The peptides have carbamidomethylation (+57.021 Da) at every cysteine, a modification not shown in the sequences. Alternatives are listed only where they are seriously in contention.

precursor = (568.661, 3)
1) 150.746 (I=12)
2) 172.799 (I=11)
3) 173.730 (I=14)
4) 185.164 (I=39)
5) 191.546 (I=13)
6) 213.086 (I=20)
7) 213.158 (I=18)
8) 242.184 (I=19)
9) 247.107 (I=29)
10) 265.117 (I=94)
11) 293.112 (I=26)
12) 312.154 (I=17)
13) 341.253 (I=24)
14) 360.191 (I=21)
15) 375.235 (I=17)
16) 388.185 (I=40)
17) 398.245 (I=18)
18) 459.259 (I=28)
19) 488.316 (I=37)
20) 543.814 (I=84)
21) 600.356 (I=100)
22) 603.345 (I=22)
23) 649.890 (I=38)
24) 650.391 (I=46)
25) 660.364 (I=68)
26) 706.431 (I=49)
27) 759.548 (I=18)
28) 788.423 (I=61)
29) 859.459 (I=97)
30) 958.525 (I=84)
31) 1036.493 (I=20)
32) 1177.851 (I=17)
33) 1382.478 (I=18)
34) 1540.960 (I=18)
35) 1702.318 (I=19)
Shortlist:
1. EYLVLKVAQGDLTVR [99%]
Formula: C77H130N20O23
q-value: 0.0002
Protein's organism: Mycolicibacterium smegmatis
Observed mass: 1702.961 Da
Residues whose order the peaks leave open: E1-Y2, T13-R15
Peaks accounted for:
| m/z | ion |
|---|---|
| 185.164 | int LV-CO |
| 213.158 | int LV |
| 242.184 | int LK |
| 265.117 | a2 |
| 293.112 | b2 |
| 341.253 | int VLK |
| 375.235 | y3 |
| 388.185 | b3-H2O |
| 488.316 | y4 |
| 543.814 | y10 2+ |
| 600.356 | y11 2+ |
| 603.345 | y5 |
| 649.890 | y12 2+ |
| 650.391 | y12 2+ M+1 |
| 660.364 | y6 |
| 706.431 | y13 2+ |
| 788.423 | y7 |
| 859.459 | y8 |
| 958.525 | y9 |

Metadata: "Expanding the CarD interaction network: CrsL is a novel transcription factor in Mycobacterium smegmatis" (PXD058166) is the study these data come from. Organism(s): Mycolicibacterium smegmatis. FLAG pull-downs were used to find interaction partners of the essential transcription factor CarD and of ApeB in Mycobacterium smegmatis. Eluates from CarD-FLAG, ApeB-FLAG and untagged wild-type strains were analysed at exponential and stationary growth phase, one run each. Recorded for this sample: material: cells; genotype: CarD-FLAG; treatment: anhydrotetracycline induction; dose: 1 ng/mL anhydrotetracycline; time: stationary phase (24 h); medium: Middlebrook 7H9 with 0.2% glycerol and 0.05% Tween 80; extract: anti-FLAG immunoprecipitation eluate. Enzyme: trypsin. Instrument used: Orbitrap Fusion Lumos. Fragmentation used: HCD.